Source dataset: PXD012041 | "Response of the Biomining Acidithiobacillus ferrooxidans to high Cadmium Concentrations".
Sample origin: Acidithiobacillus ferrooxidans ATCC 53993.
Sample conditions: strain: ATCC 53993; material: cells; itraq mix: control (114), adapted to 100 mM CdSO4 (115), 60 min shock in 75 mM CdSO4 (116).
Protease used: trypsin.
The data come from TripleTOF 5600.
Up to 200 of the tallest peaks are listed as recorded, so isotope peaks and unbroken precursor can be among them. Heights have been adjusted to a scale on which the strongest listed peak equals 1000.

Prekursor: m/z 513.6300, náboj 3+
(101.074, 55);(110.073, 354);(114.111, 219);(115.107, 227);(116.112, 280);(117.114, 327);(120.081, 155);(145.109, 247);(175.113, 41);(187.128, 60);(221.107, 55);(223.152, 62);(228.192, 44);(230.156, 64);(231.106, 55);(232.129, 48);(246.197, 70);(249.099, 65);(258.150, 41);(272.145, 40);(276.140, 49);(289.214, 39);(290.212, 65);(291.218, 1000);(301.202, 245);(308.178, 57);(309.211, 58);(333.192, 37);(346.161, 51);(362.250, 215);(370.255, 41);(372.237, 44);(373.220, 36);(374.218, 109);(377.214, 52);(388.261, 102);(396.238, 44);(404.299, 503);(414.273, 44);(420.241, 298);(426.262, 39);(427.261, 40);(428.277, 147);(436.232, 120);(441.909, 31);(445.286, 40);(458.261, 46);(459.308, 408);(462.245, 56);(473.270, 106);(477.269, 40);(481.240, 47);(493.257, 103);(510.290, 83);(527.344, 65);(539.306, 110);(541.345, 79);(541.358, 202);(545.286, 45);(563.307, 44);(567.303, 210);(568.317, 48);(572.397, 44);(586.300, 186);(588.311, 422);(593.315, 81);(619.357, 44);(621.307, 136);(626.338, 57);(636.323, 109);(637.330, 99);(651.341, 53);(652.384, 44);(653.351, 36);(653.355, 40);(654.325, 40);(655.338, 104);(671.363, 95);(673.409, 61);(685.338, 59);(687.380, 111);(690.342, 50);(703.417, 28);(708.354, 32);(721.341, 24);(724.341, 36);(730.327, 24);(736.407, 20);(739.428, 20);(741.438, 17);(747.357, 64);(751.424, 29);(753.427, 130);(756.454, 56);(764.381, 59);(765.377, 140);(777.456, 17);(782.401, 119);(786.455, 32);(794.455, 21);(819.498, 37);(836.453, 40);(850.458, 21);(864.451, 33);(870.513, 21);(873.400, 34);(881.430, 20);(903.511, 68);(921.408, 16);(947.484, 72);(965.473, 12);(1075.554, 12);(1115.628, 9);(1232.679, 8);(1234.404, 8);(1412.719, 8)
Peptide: (+144.10)-TAGVDVVPEVHK(+144.10)
ID confidence: 0.99
Modified residues: an iTRAQ 4-plex tag on the N-terminus and an iTRAQ 4-plex tag on K12; Formula: C63[13C]6H115N17[15N]2O20; Theoretical neutral mass: 1537.8708 Da; Error: -1.7 ppm; Species: Acidithiobacillus ferrooxidans; Measured neutral mass: 1537.868 Da; Order not shown by the fragments: T1-G3, V4-D5, P8-E9
Marked peaks:
291.218 → y1
588.311 → b5
110.073 → imm(H)
117.114 → tag reporter
116.112 → tag reporter
145.109 → whole tag
115.107 → tag reporter
114.111 → tag reporter
428.277 → y2
753.427 → y5
687.380 → b6
374.218 → b3
527.344 → y3
786.455 → b7
736.407 → y5-NH3